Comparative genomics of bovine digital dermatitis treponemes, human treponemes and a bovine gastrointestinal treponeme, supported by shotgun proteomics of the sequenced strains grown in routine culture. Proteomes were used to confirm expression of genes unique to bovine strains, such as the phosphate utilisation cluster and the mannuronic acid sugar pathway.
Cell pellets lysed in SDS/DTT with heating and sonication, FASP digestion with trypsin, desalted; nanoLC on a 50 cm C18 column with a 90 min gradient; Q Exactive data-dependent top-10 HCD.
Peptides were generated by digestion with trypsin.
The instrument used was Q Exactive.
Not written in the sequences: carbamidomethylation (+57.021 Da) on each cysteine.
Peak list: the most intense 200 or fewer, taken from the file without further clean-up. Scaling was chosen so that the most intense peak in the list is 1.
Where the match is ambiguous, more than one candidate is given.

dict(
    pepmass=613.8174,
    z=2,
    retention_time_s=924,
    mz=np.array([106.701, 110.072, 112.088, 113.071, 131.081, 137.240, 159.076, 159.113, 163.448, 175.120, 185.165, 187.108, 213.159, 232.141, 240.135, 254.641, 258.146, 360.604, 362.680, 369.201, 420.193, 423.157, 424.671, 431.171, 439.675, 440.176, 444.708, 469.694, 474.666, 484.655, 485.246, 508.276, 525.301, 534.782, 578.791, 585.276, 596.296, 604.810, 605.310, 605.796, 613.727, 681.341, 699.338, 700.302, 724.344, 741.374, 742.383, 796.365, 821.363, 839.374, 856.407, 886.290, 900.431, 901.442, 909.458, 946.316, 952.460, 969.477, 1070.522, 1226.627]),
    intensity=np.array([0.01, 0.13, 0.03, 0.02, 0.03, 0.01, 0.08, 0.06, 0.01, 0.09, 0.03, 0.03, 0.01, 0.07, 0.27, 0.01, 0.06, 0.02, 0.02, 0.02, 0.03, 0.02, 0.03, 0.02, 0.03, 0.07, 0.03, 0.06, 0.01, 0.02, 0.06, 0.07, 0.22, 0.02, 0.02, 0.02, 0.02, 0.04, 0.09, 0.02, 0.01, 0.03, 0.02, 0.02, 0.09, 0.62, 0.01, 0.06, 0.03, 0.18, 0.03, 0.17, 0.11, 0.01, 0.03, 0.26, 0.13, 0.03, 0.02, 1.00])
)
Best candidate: ASVIDSEHRGR
Estimated confidence: confident
Modified residues: none
Chemical formula: C49H83N19O18
Precursor mass error: +3.2 ppm
Matched intensity: 70%
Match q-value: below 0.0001
From protein: Major surface protein (HMPREF9195_00983, A0AA87NTL4)
Residues whose order the peaks leave open: A1-S2, S6-E7
Matched peaks: y(1)+ 175.120, y(2)+ 232.141, y(4)+ 525.301, y(6)+ 741.374, y(7)+ 856.407, y(8)+ 969.477, y(8)++ 485.246, y(9)++ 534.782, b(2)+ 159.076, b(3)+ 258.146, b(8)++ 420.193, y(4)-NH3+ 508.276, y(6)-NH3+ 724.344, y(6)-NH3++ 362.680, y(8)-NH3+ 952.460, b(3)-H2O+ 240.135, a(2)+ 131.081, precursor-H2O++ 604.810, precursor-NH3++ 605.310, precursor+ 1226.627, int SV-CO 159.113, int VI-CO 185.165, int SV 187.108, int VI 213.159, imm(H) 110.072, imm(R-NH3) 112.088, y(6)+ M+1 742.383